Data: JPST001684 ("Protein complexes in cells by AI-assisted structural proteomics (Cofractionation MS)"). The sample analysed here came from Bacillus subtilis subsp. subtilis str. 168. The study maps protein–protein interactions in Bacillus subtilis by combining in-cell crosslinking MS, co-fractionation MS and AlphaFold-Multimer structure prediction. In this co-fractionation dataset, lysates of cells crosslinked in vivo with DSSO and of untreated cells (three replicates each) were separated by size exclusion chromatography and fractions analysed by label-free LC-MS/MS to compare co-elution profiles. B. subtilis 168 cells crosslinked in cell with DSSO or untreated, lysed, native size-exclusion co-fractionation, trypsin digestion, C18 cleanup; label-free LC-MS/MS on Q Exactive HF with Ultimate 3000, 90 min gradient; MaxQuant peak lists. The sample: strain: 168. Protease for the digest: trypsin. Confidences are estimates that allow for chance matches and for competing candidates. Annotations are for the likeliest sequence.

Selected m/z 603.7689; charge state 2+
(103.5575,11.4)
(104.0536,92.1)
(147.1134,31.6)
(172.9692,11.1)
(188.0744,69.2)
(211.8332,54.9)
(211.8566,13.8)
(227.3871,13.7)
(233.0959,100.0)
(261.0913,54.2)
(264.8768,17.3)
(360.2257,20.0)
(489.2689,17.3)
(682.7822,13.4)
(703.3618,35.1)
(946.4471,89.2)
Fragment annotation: 147.1134 -> y1, 360.2257 -> y3, 489.2689 -> y4, 703.3618 -> y6, 946.4471 -> y8, 261.0913 -> b2, 233.0959 -> a2, 104.0536 -> imm(M)
Match: MEDQVDENVK
Estimated confidence: 99%
PTMs: none; Molecular formula: C48H79N13O21S; Calculated monoisotopic mass: 1205.5234 Da; Precursor error: -0.1 ppm; Intensity explained: 68%; Bonds covered: 5 of 9; Protein match: Threonylcarbamoyladenosine tRNA methylthiotransferase MtaB (mtaB, P54462); Position in protein: 343-352; Precursor neutral mass: 1205.523 Da